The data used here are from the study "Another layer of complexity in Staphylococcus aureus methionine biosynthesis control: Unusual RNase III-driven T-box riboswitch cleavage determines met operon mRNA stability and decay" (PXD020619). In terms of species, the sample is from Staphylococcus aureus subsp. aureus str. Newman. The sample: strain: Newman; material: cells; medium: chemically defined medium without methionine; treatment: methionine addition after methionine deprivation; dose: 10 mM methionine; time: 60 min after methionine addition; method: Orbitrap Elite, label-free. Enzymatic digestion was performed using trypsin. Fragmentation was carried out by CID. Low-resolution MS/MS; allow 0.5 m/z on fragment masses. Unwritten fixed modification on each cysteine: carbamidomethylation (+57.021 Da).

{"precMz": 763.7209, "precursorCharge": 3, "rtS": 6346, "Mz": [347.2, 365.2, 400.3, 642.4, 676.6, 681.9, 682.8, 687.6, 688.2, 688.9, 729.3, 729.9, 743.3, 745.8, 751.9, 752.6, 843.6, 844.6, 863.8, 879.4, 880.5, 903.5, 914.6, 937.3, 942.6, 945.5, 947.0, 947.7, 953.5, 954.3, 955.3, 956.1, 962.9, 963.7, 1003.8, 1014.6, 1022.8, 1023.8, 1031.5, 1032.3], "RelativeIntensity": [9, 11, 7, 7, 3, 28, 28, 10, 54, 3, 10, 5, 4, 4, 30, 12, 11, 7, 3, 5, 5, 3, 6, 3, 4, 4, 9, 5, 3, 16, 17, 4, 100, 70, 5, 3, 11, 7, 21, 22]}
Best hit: not identified
Neutral mass: 2288.141 Da